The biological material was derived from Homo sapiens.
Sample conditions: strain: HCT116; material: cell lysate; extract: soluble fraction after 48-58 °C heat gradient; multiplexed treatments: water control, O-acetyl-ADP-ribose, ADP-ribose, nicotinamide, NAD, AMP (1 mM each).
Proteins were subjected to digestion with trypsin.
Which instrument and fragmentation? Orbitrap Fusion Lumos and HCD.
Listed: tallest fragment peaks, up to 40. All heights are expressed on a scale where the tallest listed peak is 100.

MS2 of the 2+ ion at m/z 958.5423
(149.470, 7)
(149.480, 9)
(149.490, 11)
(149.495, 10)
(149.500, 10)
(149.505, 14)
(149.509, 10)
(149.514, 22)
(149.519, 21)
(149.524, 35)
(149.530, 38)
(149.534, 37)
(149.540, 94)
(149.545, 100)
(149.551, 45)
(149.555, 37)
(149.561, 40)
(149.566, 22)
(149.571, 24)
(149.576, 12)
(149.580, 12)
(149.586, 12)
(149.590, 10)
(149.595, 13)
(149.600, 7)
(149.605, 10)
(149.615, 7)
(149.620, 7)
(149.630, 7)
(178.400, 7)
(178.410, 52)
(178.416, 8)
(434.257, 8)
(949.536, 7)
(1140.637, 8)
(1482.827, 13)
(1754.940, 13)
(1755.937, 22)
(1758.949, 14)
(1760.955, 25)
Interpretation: [+304.2071]-ESAALSEVLAGPLAQR - uncertain
Annotation:
ion	m/z
b1	434.257
p-H2O 2+	949.536
y11	1140.637
y15	1482.827